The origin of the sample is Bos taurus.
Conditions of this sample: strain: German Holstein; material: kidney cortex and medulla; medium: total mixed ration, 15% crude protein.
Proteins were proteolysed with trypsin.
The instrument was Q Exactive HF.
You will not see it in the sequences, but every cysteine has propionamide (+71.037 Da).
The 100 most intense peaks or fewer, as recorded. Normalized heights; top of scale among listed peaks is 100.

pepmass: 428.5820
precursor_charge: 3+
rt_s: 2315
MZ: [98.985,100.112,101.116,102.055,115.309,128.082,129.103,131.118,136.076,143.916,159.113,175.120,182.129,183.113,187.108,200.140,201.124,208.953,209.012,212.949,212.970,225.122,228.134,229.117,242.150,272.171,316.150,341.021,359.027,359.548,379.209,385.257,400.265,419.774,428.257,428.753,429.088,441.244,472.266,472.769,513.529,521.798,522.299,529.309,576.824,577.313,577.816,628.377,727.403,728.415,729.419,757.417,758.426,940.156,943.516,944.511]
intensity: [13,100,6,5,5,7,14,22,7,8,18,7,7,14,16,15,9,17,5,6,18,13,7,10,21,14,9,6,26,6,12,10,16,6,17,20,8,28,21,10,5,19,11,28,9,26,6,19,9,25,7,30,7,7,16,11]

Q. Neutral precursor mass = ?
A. By the relation M = (m/z − 1.00728) × 3, M is 1282.724 Da.

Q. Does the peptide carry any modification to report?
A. Negative.

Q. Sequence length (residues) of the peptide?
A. Its length is 11 residues.

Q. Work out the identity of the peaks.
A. 175.12 y1 +R; 272.17 y2 +P; 400.27 y3 +K; 529.31 y4 +E; 628.38 y5 +V; 757.42 y6 +E; 379.21 y6++; 943.52 y8 +SV; 472.27 y8++; 521.80 y9++ +V; 242.15 b2 +IQ; 576.82 y10-H2O++; 577.31 y10-NH3++; 225.12 b2-NH3; 316.15 int(SVE); 102.06 immonium E; 472.77 y8++ 13C; 522.30 y9++ 13C; 577.82 y10-NH3++ 13C; 758.43 y6 13C

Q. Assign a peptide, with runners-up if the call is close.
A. {"IQVSVEVEKPR": "almost certain"}

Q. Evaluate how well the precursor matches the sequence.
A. That is an error of -0.3 ppm, since the calculated m/z is 428.5821.

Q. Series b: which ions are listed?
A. b2.

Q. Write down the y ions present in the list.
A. y1, y2, y3, y4, y5, y6, y8 and y9.